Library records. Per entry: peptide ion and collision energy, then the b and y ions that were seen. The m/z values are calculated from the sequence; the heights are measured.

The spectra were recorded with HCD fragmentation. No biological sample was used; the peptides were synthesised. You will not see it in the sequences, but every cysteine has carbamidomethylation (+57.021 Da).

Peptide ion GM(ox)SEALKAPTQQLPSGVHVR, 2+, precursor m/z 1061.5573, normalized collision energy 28
175.119 5% (y1),
411.246 4% (y3),
492.176 6% (b5),
605.260 23% (b6),
733.355 7% (b7),
751.421 38% (y7),
759.431 19% (y14^2),
804.392 55% (b8),
815.973 12% (y15^2),
851.492 17% (y16^2),
916.013 4% (y17^2),
959.529 5% (y18^2),
1318.723 100% (y12),
1389.760 62% (y13),
1517.855 14% (y14)

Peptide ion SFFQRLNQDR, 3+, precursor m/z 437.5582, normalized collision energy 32
175.119 14% (y1),
235.108 5% (b2),
290.146 1% (y2),
382.176 1% (b3),
401.220 4% (y6^2),
418.204 2% (y3),
465.249 18% (y7^2),
532.247 4% (y4),
538.783 100% (y8^2),
612.318 8% (y9^2),
645.331 5% (y5),
666.336 1% (b5)

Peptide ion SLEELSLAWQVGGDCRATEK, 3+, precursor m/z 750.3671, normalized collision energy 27
147.113 7% (y1),
201.123 48% (b2),
330.166 17% (b3),
459.209 20% (b4),
497.225 9% (y9^2),
546.759 8% (y10^2),
572.293 5% (b5),
610.788 9% (y11^2),
703.828 31% (y12^2),
739.346 59% (y13^2),
764.372 7% (y6),
795.888 29% (y14^2),
839.404 100% (y15^2),
895.946 51% (y16^2),
936.420 4% (y8),
960.468 44% (y17^2),
993.442 19% (y9),
1024.989 84% (y18^2),
1092.510 10% (y10),
1220.569 4% (y11),
1406.648 5% (y12)

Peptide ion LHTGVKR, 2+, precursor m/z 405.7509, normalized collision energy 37
175.119 45% (y1),
230.156 1% (y4^2),
251.150 66% (b2),
280.679 1% (y5^2),
303.214 4% (y2),
349.209 17% (y6^2),
352.198 2% (b3),
402.282 2% (y3),
459.304 33% (y4),
508.288 1% (b5),
560.352 100% (y5),
697.410 7% (y6)

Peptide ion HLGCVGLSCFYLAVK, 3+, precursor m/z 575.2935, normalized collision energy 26
147.113 13% (y1),
234.605 1% (b4^2),
246.181 9% (y2),
251.150 7% (b2),
284.139 8% (b5^2),
308.172 1% (b3),
312.650 20% (b6^2),
317.218 12% (y3),
369.192 10% (b7^2),
370.721 3% (y6^2),
412.708 13% (b8^2),
430.302 12% (y4),
450.736 13% (y7^2),
468.202 25% (b4),
494.252 14% (y8^2),
550.794 2% (y9^2),
566.257 1% (b10^2),
567.271 12% (b5),
593.366 26% (y5),
624.292 100% (b6),
647.789 5% (b11^2),
704.331 2% (b12^2),
737.365 39% (y13^2),
737.376 39% (b7),
740.434 50% (y6),
824.408 9% (b8),
900.465 40% (y7),
984.439 5% (b9),
987.497 65% (y8),
1100.581 6% (y9),
1131.507 4% (b10),
1157.602 5% (y10),
1294.571 3% (b11)

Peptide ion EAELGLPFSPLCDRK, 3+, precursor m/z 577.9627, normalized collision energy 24
147.113 1% (y1),
201.087 5% (b2),
303.214 1% (y2),
330.130 5% (b3),
394.708 3% (y6^2),
438.224 3% (y7^2),
443.214 2% (b4),
511.758 3% (y8^2),
560.284 100% (y9^2),
578.271 7% (y4),
613.319 2% (b6),
616.826 11% (y10^2),
645.337 69% (y11^2),
701.879 25% (y12^2),
766.401 11% (y13^2),
788.408 8% (y6),
801.919 2% (y14^2),
875.440 3% (y7),
1022.509 2% (y8),
1119.562 5% (y9)